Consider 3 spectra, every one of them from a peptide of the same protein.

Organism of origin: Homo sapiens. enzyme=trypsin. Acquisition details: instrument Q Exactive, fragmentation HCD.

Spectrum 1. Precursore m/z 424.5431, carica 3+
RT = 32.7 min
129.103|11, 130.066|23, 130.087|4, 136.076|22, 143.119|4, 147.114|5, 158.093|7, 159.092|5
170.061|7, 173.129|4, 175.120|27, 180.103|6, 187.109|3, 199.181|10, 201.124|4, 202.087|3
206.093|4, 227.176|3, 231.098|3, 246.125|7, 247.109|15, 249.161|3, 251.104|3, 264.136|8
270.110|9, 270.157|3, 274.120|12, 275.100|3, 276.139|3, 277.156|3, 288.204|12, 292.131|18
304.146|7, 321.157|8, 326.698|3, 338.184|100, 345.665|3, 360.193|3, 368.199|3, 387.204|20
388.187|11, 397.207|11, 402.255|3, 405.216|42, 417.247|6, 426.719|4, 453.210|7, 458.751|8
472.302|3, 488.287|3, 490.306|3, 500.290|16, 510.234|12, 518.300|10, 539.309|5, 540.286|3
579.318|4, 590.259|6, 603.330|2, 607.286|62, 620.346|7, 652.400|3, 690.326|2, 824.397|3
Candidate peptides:
* QYLLM(+15.99)PGDYR, 0.99
Fragment matches:
129.103|11 = ?, 130.066|23 = ?, 130.087|4 = ?, 136.076|22 = Y immonium, 143.119|4 = ?, 147.114|5 = ?, 158.093|7 = y1-NH3, 159.092|5 = ?
170.061|7 = ?, 173.129|4 = ?, 175.120|27 = y1, 180.103|6 = ?, 187.109|3 = ?, 199.181|10 = internal-LL-CO, 201.124|4 = ?, 202.087|3 = ?
206.093|4 = ?, 227.176|3 = internal-LL, 231.098|3 = ?, 246.125|7 = ?, 247.109|15 = y4-NH3^2, 249.161|3 = internal-YL-CO, 251.104|3 = ?, 264.136|8 = a2
270.110|9 = internal-PGD, 270.157|3 = ?, 274.120|12 = b2-H2O, 275.100|3 = ?, 276.139|3 = ?, 277.156|3 = internal-YL, 288.204|12 = ?, 292.131|18 = b2
304.146|7 = y5^2, 321.157|8 = y2-NH3, 326.698|3 = ?, 338.184|100 = y2, 345.665|3 = ?, 360.193|3 = ?, 368.199|3 = ?, 387.204|20 = b3-H2O
388.187|11 = b3-NH3, 397.207|11 = ?, 402.255|3 = ?, 405.216|42 = b3, 417.247|6 = ?, 426.719|4 = ?, 453.210|7 = y3, 458.751|8 = ?
472.302|3 = ?, 488.287|3 = ?, 490.306|3 = a4, 500.290|16 = b4-H2O, 510.234|12 = y4, 518.300|10 = b4, 539.309|5 = ?, 540.286|3 = ?
579.318|4 = ?, 590.259|6 = y5-NH3, 603.330|2 = ?, 607.286|62 = y5, 620.346|7 = ?, 652.400|3 = ?, 690.326|2 = y6-CH4SO, 824.397|3 = ?

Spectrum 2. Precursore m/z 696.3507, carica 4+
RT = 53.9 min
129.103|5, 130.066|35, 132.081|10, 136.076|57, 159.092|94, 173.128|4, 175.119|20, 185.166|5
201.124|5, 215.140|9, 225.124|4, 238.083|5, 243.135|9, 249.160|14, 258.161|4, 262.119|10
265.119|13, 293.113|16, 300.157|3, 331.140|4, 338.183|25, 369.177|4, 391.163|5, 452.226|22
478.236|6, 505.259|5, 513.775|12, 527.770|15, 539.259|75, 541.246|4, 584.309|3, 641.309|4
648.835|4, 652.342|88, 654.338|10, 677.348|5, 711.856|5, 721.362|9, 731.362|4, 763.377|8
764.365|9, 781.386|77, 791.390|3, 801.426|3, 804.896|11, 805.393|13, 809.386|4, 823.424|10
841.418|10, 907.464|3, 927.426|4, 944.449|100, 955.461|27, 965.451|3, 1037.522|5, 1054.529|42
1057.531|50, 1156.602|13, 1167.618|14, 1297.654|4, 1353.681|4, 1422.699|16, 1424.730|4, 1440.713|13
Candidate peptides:
* FNEIHSLNVLEGSWVLYELSNYR, 0.99
Fragment matches:
129.103|5 = ?, 130.066|35 = ?, 132.081|10 = ?, 136.076|57 = Y immonium, 159.092|94 = W immonium, 173.128|4 = internal-SL-CO, 175.119|20 = y1, 185.166|5 = ?
201.124|5 = internal-SL, 215.140|9 = internal-EI-CO, 225.124|4 = internal-EI-H2O, 238.083|5 = ?, 243.135|9 = internal-EI, 249.160|14 = ?, 258.161|4 = ?, 262.119|10 = b2
265.119|13 = internal-YE-CO, 293.113|16 = internal-YE, 300.157|3 = internal-LEG, 331.140|4 = internal-GSW, 338.183|25 = y2, 369.177|4 = ?, 391.163|5 = b3, 452.226|22 = y3
478.236|6 = b8^2, 505.259|5 = ?, 513.775|12 = ?, 527.770|15 = b9^2, 539.259|75 = y4, 541.246|4 = ?, 584.309|3 = b10^2, 641.309|4 = b5
648.835|4 = b11^2, 652.342|88 = y5, 654.338|10 = ?, 677.348|5 = b12^2, 711.856|5 = b13-H2O^2, 721.362|9 = ?, 731.362|4 = ?, 763.377|8 = y6-H2O
764.365|9 = y6-NH3, 781.386|77 = y6, 791.390|3 = ?, 801.426|3 = ?, 804.896|11 = b14-H2O^2, 805.393|13 = b14-NH3^2, 809.386|4 = ?, 823.424|10 = ?
841.418|10 = b7, 907.464|3 = ?, 927.426|4 = y7-NH3, 944.449|100 = y7, 955.461|27 = b8, 965.451|3 = ?, 1037.522|5 = ?, 1054.529|42 = b9
1057.531|50 = y8, 1156.602|13 = y9, 1167.618|14 = b10, 1297.654|4 = ?, 1353.681|4 = b12, 1422.699|16 = b13-H2O, 1424.730|4 = ?, 1440.713|13 = b13

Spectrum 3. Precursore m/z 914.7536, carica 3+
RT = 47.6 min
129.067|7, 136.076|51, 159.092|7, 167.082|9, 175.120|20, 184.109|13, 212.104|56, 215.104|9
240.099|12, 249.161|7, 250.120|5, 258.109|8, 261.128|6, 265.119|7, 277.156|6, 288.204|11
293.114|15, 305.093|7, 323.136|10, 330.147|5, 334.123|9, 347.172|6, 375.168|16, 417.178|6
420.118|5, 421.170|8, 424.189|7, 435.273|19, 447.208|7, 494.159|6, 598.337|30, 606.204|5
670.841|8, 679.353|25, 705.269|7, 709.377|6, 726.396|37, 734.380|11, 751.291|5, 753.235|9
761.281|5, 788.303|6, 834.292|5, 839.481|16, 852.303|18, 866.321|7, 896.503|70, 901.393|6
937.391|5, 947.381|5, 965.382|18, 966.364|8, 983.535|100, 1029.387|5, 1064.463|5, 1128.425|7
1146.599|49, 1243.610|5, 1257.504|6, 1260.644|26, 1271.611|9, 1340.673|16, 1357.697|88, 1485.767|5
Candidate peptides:
* VDSGC(+57.02)WM(+15.99)LYEQPNYSGLQYFLR, 0.99
Fragment matches:
129.067|7 = ?, 136.076|51 = Y immonium, 159.092|7 = W immonium, 167.082|9 = ?, 175.120|20 = y1, 184.109|13 = internal-PN-CO, 212.104|56 = internal-PN, 215.104|9 = b2
240.099|12 = internal-EQ-H2O, 249.161|7 = internal-LY-CO, 250.120|5 = ?, 258.109|8 = internal-EQ, 261.128|6 = internal-M(+15.99)L, 265.119|7 = internal-YE-CO, 277.156|6 = internal-LY, 288.204|11 = y2
293.114|15 = internal-YE, 305.093|7 = internal-SGC(+57.02), 323.136|10 = ?, 330.147|5 = ?, 334.123|9 = internal-WM(+15.99), 347.172|6 = ?, 375.168|16 = internal-PNY, 417.178|6 = ?
420.118|5 = internal-DSGC(+57.02), 421.170|8 = internal-YEQ, 424.189|7 = internal-M(+15.99)LY, 435.273|19 = y3, 447.208|7 = internal-WM(+15.99)L, 494.159|6 = internal-C(+57.02)WM(+15.99), 598.337|30 = y4, 606.204|5 = ?
670.841|8 = y11-NH3^2, 679.353|25 = y11^2, 705.269|7 = b6, 709.377|6 = ?, 726.396|37 = y5, 734.380|11 = y12-H2O^2, 751.291|5 = ?, 753.235|9 = ?
761.281|5 = ?, 788.303|6 = b7-CH4SO, 834.292|5 = b7-H2O, 839.481|16 = y6, 852.303|18 = b7, 866.321|7 = ?, 896.503|70 = y7, 901.393|6 = b8-CH4SO
937.391|5 = a8, 947.381|5 = b8-H2O, 965.382|18 = b8, 966.364|8 = ?, 983.535|100 = y8, 1029.387|5 = ?, 1064.463|5 = b9-CH4SO, 1128.425|7 = ?
1146.599|49 = y9, 1243.610|5 = y10-NH3, 1257.504|6 = b10, 1260.644|26 = y10, 1271.611|9 = ?, 1340.673|16 = y11-NH3, 1357.697|88 = y11, 1485.767|5 = y12

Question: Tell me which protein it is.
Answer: Gamma-crystallin D (CRYGD, P07320).

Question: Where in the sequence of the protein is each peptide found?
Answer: VDSGCWMLYEQPNYSGLQYFLR (38-59), FNEIHSLNVLEGSWVLYELSNYR (118-140), QYLLMPGDYR (143-152).

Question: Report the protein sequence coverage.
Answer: A total of 55 of 174 residues (32%).